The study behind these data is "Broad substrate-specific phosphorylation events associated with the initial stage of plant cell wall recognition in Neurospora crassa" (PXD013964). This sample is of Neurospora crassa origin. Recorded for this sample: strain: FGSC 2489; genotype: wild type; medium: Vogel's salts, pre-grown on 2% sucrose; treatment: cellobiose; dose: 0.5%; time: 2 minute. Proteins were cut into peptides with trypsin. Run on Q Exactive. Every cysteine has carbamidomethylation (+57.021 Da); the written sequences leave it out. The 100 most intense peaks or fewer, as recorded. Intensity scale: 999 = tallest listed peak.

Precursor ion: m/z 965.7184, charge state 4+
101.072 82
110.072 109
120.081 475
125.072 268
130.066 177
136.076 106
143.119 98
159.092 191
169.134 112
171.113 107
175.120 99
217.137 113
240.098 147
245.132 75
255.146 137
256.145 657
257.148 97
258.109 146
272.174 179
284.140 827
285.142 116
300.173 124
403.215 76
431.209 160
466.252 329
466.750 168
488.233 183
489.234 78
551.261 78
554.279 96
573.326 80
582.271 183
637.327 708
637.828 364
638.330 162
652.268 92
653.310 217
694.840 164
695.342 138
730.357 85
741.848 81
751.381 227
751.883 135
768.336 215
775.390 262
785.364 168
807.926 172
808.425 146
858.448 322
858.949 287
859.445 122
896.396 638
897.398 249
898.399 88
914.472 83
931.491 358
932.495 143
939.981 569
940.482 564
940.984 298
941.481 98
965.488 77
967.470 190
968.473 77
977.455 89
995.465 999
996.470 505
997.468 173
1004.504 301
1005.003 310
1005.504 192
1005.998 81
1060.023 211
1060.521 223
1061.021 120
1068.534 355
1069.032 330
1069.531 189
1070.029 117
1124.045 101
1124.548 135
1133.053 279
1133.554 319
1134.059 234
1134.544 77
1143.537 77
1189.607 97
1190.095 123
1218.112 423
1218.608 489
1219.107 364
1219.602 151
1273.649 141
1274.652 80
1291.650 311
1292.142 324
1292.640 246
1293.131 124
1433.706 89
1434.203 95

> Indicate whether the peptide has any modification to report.
No, nothing to report.

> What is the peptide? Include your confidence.
LMEAHADQVPWFGLEQEYTLLDINDRPYGWPR 0.99

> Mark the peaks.
y1	175.120
y2	272.174
y6	775.390
y7	931.491
y7²⁺	466.252
y10	1273.649
y10²⁺	637.327
y11²⁺	694.840
y12²⁺	751.381
y13²⁺	807.926
y14²⁺	858.448
y15²⁺	939.981
y16²⁺	1004.504
y17²⁺	1068.534
y18²⁺	1133.053
y19²⁺	1189.607
y20²⁺	1218.112
y21²⁺	1291.650
b2	245.132
b5	582.271
b6	653.310
b7	768.336
b8	896.396
b9	995.465
b13²⁺	741.848
y2-NH3	255.146
y7-NH3	914.472
y9-NH3	1143.537
y17-NH3²⁺	1060.023
y18-H2O²⁺	1124.045
b9-H2O	977.455
a2	217.137
a5	554.279
a9	967.470
int(GL-CO)	143.119
int(GL)	171.113
int(EQ-H2O)	240.098
int(PW-CO)	256.145
int(EQ)	258.109
int(PW)	284.140
int(PWF)	431.209
int(PWFG)	488.233
int(PWFGLE)	730.357
imm Q	101.072
imm H	110.072
imm F	120.081
imm Y	136.076
imm W	159.092
int(PW-CO) 13C	257.148
int(PW) 13C	285.142
y7²⁺ 13C	466.750
int(PWFG) 13C	489.234
y10²⁺ 13C	637.828
y10²⁺ 13C2	638.330
y11²⁺ 13C	695.342
y12²⁺ 13C	751.883
y13²⁺ 13C	808.425
y14²⁺ 13C	858.949
y14²⁺ 13C2	859.445
b8 13C	897.398
b8 13C2	898.399
y7 13C	932.495
y15²⁺ 13C	940.482
y15²⁺ 13C2	940.984
y15²⁺ 13C3	941.481
a9 13C	968.473
b9 13C	996.470
b9 13C2	997.468
y16²⁺ 13C	1005.003
y16²⁺ 13C2	1005.504
y16²⁺ 13C3	1005.998
y17-NH3²⁺ 13C	1060.521
y17-NH3²⁺ 13C2	1061.021
y17²⁺ 13C	1069.032
y17²⁺ 13C2	1069.531
y17²⁺ 13C3	1070.029
y18-H2O²⁺ 13C	1124.548
y18²⁺ 13C	1133.554
y18²⁺ 13C2	1134.059
y20²⁺ 13C	1218.608
y20²⁺ 13C2	1219.107
y20²⁺ 13C3	1219.602
y10 13C	1274.652
y21²⁺ 13C	1292.142
y21²⁺ 13C2	1292.640
y21²⁺ 13C3	1293.131

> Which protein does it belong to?
Glutamine synthetase (gln-1, Q86ZF9), residues 121 to 152.

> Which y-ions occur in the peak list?
y1, y2, y6, y7, y10, y11, y12, y13, y14, y15, y16, y17, y18, y19, y20 and y21.

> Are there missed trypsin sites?
No, none.

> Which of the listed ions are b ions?
b2, b5, b6, b7, b8, b9 and b13.